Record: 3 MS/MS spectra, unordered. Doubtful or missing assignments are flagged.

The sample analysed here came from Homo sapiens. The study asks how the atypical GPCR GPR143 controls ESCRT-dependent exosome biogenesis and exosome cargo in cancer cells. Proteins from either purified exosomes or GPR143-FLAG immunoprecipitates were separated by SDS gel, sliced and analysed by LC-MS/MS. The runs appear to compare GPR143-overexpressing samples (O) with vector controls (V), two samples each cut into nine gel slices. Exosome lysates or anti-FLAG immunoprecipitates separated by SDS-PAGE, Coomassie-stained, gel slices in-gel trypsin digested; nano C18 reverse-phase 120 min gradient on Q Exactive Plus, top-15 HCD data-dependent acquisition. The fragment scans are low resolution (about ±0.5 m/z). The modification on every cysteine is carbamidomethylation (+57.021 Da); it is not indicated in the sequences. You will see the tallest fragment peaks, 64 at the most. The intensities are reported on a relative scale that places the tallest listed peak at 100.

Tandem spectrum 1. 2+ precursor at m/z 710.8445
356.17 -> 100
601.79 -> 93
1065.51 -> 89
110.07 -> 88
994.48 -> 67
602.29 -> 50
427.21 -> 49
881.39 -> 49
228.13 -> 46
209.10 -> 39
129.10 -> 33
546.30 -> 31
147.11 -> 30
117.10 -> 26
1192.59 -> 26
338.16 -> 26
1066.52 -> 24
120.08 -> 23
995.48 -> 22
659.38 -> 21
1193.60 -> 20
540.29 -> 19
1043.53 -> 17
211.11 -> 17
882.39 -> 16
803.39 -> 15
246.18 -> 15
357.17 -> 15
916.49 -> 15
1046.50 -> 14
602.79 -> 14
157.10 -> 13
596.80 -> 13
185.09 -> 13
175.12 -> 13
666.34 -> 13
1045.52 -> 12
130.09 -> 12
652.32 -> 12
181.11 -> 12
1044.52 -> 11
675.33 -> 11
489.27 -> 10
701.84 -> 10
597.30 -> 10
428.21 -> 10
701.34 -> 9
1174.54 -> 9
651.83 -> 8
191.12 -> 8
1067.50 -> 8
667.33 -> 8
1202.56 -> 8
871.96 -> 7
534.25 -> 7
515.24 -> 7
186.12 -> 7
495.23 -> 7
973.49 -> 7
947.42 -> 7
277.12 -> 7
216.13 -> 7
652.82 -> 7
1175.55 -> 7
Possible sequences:
1. (ac)-SEPALAVLT(ph)QNR, probability 99%
Precursor mass error: -1.0 ppm
Matched intensity: 38%
Residues the ladder does not order: E2-P3, A6-N11
Peak annotations:
| m/z | ion |
|---|---|
| 130.09 | b1 |
| 157.10 | y1-H2O |
| 175.12 | y1 |
| 338.16 | b3-H2O |
| 356.17 | b3 |
| 357.17 | b3 iso1 |
| 427.21 | b4 |
| 428.21 | b4 iso1 |
| 540.29 | b5 |
| 597.30 | y11-H3PO4 2+ |
| 701.84 | p-H2O 2+ |
| 881.39 | y7 |
| 882.39 | y7 iso1 |
| 994.48 | y8 |
| 995.48 | y8 iso1 |
| 1065.51 | y9 |
| 1066.52 | y9 iso1 |

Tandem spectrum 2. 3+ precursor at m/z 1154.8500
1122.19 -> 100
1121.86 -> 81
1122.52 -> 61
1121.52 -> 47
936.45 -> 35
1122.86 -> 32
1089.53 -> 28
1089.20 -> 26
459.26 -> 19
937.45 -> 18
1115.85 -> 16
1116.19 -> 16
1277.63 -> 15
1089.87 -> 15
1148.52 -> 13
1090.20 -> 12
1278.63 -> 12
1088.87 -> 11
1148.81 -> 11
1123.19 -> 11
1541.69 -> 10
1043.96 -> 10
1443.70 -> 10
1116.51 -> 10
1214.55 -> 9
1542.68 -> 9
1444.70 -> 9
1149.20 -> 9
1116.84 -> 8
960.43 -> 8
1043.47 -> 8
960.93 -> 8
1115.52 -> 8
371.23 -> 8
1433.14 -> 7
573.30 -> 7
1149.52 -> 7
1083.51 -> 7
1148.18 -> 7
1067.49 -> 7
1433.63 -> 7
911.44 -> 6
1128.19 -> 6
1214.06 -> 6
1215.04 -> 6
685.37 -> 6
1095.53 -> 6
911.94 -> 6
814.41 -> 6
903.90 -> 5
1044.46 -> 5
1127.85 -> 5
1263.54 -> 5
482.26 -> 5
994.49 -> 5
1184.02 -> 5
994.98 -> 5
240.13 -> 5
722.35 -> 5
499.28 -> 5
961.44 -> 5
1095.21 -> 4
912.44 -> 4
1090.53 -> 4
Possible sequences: no reliable match

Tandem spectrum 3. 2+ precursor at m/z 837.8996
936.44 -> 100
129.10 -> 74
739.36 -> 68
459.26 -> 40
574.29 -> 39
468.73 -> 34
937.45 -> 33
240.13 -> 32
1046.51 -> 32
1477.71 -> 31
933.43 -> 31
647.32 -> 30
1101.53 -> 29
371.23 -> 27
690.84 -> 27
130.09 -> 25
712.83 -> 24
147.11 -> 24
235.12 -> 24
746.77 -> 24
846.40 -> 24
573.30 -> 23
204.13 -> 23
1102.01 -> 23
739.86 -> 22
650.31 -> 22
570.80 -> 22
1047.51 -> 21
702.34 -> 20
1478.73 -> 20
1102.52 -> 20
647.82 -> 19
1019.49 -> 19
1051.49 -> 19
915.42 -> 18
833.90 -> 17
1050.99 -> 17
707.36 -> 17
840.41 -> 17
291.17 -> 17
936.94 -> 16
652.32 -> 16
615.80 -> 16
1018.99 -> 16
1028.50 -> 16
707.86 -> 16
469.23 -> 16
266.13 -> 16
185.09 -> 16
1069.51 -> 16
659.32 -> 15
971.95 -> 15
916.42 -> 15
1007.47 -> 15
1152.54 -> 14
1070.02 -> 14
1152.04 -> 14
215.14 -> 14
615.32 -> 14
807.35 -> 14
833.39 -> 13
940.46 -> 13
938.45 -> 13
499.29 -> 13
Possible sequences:
1. (ac)-ATM(ox)PS(ph)NPHKELALK, probability 85%
2. (ac)-AT(ph)M(ox)PSNPHKELALK, probability 10%
Precursor mass error: -0.1 ppm
Matched intensity: 19%
Residues the ladder does not order: A1-T2, M3-P4, S5-N6, P7-K9, E10-L13
Peak annotations, taking the likeliest candidate:
| m/z | ion |
|---|---|
| 129.10 | y1-H2O |
| 147.11 | y1 |
| 215.14 | b2 |
| 459.26 | b4 |
| 468.73 | y8 2+ |
| 573.30 | y5 |
| 659.32 | b12-H3PO4 2+ |
| 739.36 | b7-H3PO4 |